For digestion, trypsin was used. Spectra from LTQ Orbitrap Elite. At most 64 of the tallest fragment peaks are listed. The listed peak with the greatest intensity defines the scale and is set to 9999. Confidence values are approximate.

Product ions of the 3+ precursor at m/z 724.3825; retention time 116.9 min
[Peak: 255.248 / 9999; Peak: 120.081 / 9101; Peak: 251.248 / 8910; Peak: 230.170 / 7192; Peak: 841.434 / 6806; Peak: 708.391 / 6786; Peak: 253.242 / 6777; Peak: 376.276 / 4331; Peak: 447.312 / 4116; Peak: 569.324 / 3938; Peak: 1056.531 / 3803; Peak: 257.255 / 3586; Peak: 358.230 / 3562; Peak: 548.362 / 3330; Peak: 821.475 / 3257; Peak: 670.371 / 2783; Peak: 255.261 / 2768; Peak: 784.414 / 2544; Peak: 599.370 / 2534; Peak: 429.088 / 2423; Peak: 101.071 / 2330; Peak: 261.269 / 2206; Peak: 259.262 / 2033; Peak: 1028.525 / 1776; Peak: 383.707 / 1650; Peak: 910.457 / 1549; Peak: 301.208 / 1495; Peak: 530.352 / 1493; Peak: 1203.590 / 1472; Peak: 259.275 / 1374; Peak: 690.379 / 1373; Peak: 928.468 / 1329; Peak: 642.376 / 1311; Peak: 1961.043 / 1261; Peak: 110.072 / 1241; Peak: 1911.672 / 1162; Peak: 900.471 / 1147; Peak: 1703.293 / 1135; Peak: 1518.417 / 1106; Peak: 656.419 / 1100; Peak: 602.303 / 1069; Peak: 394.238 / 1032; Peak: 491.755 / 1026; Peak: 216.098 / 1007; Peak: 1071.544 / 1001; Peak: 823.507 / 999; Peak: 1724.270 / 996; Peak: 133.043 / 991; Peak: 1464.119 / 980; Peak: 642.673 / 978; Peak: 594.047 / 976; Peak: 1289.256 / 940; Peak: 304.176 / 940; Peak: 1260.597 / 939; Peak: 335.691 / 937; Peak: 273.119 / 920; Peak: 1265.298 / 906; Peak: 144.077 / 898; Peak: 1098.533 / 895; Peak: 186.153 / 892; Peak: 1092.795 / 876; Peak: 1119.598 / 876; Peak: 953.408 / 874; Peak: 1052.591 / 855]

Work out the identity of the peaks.
101.071 -> immonium Q, 120.081 -> immonium F, 133.043 -> immonium C(cam), 216.098 -> int(NT), 230.170 -> cleaved tag, 273.119 -> int(TNG), 301.208 -> b1, 358.230 -> b2, 376.276 -> y1, 447.312 -> y2, 530.352 -> y3-H2O, 548.362 -> y3, 569.324 -> b4, 642.376 -> a5, 670.371 -> b5, 690.379 -> y4-H2O, 708.391 -> y4, 784.414 -> b6, 821.475 -> y5, 841.434 -> b7, 900.471 -> a8, 910.457 -> b8-H2O, 928.468 -> b8, 1028.525 -> a9, 1056.531 -> b9, 1203.590 -> b10

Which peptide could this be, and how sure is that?
(tmt)-AGPNTNGSQFFIC(cam)TAK(tmt) (confidence 99%)